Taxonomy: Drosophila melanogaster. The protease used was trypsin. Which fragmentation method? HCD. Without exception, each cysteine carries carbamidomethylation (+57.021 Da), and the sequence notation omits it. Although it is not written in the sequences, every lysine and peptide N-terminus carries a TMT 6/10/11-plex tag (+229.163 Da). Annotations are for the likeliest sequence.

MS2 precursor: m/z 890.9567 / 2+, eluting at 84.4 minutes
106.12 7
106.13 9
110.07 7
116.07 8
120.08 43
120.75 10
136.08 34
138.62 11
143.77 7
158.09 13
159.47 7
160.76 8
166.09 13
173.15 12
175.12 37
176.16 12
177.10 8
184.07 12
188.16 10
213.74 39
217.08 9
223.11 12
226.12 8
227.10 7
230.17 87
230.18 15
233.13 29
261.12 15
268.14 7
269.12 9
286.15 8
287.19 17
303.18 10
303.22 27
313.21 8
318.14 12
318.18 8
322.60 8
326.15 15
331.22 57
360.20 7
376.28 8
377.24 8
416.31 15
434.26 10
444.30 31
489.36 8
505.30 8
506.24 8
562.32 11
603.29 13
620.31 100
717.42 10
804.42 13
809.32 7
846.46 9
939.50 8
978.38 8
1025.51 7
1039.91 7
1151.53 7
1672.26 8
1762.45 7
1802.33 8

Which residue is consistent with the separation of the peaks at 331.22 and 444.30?
The gap equals 113.08 and corresponds to leucine or isoleucine (L/I), which has a residue mass of 113.08.

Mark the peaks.
175.12 = y_1, 303.18 = y_2, 360.20 = y_3, 620.31 = y_5, 1151.53 = y_10, 331.22 = b_1, 444.30 = b_2, 717.42 = b_4, 846.46 = b_5, 158.09 = y_1-NH3, 286.15 = y_2-NH3, 506.24 = y_4-NH3, 603.29 = y_5-NH3, 303.22 = a_1, 416.31 = a_2, 318.14 = internal-PYG, 136.08 = imm Y, 230.17 = whole tag

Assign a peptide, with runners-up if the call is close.
TIWSEISDPYGQR
Chance of being right: 0.99

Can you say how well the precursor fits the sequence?
Theory gives m/z 890.9570; the error is then -0.3 ppm.

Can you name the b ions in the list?
b1, b2, b4 and b5.